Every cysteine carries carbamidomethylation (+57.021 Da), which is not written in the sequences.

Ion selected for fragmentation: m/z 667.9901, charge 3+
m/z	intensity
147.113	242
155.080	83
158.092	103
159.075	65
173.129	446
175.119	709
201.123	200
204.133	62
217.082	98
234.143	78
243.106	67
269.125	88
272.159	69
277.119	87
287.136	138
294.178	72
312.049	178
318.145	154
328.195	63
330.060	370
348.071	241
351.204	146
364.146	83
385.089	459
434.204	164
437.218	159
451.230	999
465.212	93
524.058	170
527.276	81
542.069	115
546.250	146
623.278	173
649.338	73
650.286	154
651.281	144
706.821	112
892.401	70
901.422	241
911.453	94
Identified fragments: 147.11 = y(1) | 173.13 = a(2) | 201.12 = b(2) | 234.14 = y(2) | 272.16 = b(3) | 546.25 = y(10)++ | 706.82 = b(13)++ | 892.40 = y(17)-H2O++ | 901.42 = y(17)++ | 911.45 = b(9)
Best hit: SLAAEAPRDDRDDTPGTSK
How sure: probable
Close rivals: none found
Modified residues: none
Calculated monoisotopic mass: 2000.9399 Da
Error: +4.3 ppm
Bond coverage: 6 of 18
Measured neutral mass: 2000.948 Da

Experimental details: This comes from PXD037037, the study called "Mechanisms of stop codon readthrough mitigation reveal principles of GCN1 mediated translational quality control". Species in the dataset: Caenorhabditis elegans and Homo sapiens. Digest: trypsin. Peptides were fragmented with HCD and the spectra were recorded on Q Exactive HF.